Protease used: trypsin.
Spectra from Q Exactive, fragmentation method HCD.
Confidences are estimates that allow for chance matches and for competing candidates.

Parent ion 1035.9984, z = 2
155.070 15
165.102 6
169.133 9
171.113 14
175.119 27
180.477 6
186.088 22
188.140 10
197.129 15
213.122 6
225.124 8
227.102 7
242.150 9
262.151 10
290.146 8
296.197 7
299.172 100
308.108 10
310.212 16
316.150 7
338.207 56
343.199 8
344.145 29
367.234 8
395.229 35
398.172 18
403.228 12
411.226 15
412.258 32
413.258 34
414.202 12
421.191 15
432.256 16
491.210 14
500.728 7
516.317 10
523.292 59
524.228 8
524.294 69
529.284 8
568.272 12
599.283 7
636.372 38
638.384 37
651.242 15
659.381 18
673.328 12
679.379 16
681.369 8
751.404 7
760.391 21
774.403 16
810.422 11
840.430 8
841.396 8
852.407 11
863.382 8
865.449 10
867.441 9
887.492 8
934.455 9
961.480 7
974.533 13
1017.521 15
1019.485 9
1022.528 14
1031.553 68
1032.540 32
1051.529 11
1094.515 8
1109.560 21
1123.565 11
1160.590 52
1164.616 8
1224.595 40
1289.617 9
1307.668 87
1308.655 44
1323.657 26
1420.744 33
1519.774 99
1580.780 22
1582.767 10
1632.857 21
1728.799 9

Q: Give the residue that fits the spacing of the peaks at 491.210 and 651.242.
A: Gap 160.032: cysteine (C) with carbamidomethylation, residue mass 160.031.

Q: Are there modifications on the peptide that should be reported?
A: Yes, namely carbamidomethylation on C5.

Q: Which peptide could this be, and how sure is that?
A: {"DDIFC[+57.0215]LFEGSLDNLGSLR": 0.99}

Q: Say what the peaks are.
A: y1+ at 175.119; a3+ at 316.150; b3+ at 344.145; int(IFC[+57.0215]) at 421.191; y4+ at 432.256; b4+ at 491.210; b5+ at 651.242; y6+ at 659.381; y7+ at 774.403; y8+ at 887.492; y9+ at 974.533; y10+ at 1031.553; y11+ at 1160.590; y12+ at 1307.668; y13+ at 1420.744; y14+ at 1580.780

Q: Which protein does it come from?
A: Stem-specific protein TSJT1 (LOC104216878, A0A1U7VTR5, Nicotiana sylvestris), residues 74 to 91 (shared; other genes: 1).

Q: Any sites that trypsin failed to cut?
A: No.